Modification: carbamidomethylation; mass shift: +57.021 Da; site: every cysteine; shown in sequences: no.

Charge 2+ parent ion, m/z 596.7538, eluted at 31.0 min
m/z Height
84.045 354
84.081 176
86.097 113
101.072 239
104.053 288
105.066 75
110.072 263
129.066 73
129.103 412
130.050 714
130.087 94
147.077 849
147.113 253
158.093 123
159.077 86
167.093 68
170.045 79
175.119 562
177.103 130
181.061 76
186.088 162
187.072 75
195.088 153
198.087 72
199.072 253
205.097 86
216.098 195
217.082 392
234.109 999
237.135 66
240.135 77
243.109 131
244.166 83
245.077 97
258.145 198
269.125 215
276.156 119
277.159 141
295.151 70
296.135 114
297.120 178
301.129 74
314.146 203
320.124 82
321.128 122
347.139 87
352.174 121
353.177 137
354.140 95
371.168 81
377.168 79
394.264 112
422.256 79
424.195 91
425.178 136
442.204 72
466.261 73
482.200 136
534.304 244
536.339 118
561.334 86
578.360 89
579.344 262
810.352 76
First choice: QGGAQGGQSGMSQ
Confidence: 0.99
Runners-up: nothing close
Molecular formula: C44H73N17O20S
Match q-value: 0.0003
Protein match: Foldase protein PrsA (prsA, P60747)
Residues: 308-320
Organism: Staphylococcus aureus
Measured neutral mass: 1191.493 Da
Assignments:
| m/z | ion |
|---|---|
| 84.045 | Imm-Q-NH3 |
| 101.072 | a1 |
| 104.053 | Imm-M |
| 129.066 | y1-H2O |
| 130.050 | y1-NH3 |
| 147.077 | y1 |
| 158.093 | a2 |
| 186.088 | b2 |
| 216.098 | y2-H2O |
| 217.082 | y2-NH3 |
| 234.109 | y2 |
| 243.109 | b3 |
| 296.135 | b4-H2O |
| 297.120 | b4-NH3 |
| 314.146 | b4 |
| 347.139 | y3-H2O |
| 371.168 | QGGQ internal |
| 424.195 | b5-H2O |
| 425.178 | b5-NH3 |
| 442.204 | b5 |
| 482.200 | b6-NH3 |
| 810.352 | b10-H2O |

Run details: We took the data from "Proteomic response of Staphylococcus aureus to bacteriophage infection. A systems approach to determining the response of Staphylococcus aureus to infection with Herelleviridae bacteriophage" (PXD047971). This one is from Staphylococcus aureus. The study asks how a phage-resistant clinical Staphylococcus aureus strain of sequence type 239 responds to infection with a Herelleviridae phage. Exponential cultures were either infected with phage vB_SauM-515A1 at MOI 10 or left uninfected for 30 min, in three biological replicates, and analysed by proteomics alongside transcriptomics. Sample conditions: strain: SA191REV (sequence type 239); material: cells; medium: LB. The enzyme used for digestion was trypsin. For these measurements the instrument was Q Exactive HF.